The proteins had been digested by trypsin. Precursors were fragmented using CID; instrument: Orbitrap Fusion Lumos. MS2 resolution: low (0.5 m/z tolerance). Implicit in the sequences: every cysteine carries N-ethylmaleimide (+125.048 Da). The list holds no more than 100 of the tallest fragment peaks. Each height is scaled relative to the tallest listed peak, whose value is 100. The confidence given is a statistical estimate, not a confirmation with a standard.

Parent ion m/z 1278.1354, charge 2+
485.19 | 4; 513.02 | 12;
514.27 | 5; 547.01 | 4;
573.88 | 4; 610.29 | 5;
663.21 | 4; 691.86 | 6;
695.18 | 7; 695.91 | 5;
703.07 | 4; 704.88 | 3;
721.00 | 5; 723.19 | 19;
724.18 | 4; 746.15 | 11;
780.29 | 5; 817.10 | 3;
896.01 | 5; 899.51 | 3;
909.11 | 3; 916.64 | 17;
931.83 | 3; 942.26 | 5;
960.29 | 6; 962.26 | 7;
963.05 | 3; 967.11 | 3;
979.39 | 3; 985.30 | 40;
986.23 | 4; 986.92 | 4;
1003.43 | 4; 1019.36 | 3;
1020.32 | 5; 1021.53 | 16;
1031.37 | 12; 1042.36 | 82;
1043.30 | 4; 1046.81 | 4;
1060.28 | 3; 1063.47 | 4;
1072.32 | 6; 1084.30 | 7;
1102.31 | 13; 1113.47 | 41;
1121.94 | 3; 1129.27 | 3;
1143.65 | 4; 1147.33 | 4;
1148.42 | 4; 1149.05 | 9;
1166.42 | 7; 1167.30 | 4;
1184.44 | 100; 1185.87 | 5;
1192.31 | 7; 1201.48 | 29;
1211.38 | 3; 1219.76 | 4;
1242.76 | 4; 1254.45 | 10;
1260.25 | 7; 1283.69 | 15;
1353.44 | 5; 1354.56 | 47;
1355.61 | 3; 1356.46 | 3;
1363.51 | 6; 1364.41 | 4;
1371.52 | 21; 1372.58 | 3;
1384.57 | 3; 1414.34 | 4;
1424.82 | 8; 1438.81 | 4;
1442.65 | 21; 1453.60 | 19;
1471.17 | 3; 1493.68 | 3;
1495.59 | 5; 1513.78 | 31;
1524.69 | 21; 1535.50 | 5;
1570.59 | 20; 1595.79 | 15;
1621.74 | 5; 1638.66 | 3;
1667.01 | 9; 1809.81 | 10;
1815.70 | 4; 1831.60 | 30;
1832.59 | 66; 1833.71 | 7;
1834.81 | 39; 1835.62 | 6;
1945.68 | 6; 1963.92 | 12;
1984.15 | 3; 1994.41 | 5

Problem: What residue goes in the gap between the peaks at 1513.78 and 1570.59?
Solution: Measured gap 56.81 versus residue mass 57.02: a match to glycine (G).

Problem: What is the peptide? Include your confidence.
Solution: EEYGIEPAAAAVAVAAGPAAGAAAAEEK
Reliability: 0.99

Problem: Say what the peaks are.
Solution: {"y(14)": 1184.44, "y(12)": 1042.36, "y(16)": 1354.56, "y(13)": 1113.47, "y(11)": 985.30, "y(22)": 1834.81, "b(16)": 1513.78, "b(12)": 1201.48, "b(14)": 1371.52, "y(18)": 1524.69, "b(15)": 1442.65, "b(17)": 1570.59, "y(17)": 1453.60, "y(15)": 1283.69, "y(19)": 1595.79, "b(11)": 1102.31, "y(23)": 1963.92, "b(10)": 1031.37, "y(8)": 746.15, "b(13)-H2O": 1254.45, "b(20)": 1809.81, "y(26)²⁺": 1149.05, "y(14)-H2O": 1166.42, "b(11)-H2O": 1084.30, "b(9)": 960.29, "y(22) iso1": 1835.62, "b(9)-H2O": 942.26, "b(16)-H2O": 1495.59, "y(11) iso1": 986.23, "y(5)": 547.01, "b(6)-H2O": 703.07, "y(12) iso1": 1043.30, "a(10)": 1003.43, "y(14)-H2O iso1": 1167.30, "b(14) iso1": 1372.58, "y(16) iso1": 1355.61}

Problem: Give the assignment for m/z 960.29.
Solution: m/z 960.29: b(9), the first 9 residues (EEYGIEPAA), charge 1+.

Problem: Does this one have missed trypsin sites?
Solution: Missed cleavages: none.

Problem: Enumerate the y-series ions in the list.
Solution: y5, y8, y11, y12, y13, y14, y15, y16, y17, y18, y19, y22, y23 and y26.